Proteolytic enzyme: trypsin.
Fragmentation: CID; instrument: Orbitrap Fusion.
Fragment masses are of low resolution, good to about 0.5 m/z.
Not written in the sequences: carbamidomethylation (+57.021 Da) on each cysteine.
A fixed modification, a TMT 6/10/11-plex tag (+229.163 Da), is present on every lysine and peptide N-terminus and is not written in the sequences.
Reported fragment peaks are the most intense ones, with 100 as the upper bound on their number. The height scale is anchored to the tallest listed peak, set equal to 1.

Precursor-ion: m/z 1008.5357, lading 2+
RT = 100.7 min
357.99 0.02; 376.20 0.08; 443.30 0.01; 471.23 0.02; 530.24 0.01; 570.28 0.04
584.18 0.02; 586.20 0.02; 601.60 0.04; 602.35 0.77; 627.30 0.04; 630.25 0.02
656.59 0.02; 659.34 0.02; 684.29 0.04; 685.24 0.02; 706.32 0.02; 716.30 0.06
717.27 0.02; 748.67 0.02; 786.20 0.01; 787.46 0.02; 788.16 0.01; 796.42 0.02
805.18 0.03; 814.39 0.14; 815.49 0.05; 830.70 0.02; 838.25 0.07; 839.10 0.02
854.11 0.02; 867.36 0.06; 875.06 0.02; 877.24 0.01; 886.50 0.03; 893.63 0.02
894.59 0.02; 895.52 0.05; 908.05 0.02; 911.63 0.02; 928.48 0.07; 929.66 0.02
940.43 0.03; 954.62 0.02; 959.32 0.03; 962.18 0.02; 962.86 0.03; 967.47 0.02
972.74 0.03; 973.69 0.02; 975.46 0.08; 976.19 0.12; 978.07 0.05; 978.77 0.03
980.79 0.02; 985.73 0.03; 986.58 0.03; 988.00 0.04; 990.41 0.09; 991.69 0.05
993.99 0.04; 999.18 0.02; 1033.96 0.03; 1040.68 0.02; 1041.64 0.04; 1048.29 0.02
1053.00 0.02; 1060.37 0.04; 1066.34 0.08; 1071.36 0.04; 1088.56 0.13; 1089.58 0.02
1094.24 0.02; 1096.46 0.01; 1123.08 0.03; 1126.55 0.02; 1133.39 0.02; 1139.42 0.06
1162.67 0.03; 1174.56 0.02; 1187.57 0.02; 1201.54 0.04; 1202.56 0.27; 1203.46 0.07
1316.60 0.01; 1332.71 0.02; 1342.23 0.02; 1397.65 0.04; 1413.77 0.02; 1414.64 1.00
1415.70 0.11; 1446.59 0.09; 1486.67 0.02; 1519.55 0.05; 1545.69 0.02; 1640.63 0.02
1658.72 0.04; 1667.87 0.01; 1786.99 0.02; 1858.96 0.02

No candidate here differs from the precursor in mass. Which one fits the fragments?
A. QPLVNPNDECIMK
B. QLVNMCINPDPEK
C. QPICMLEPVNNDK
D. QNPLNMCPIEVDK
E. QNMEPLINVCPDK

Option B: QLVNMCINPDPEK. b and y ions with a match: 5 for A, 21 for B, 5 for C, 7 for D and 7 for E.

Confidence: 99%
Fragment matches: y1 at 376.20; b3 at 570.28; y3 at 602.35; b4 at 684.29; b4 13C at 685.24; y5 at 814.39; y6 at 928.48; y6 13C at 929.66; b6 at 975.46; y7 at 1041.64; b7 at 1088.56; b7 13C at 1089.58; y8 at 1201.54; b8 at 1202.56; b8 13C at 1203.46; y9 at 1332.71; b10-NH3 at 1397.65; b10 at 1414.64; b10 13C at 1415.70; y10 at 1446.59; y12 at 1658.72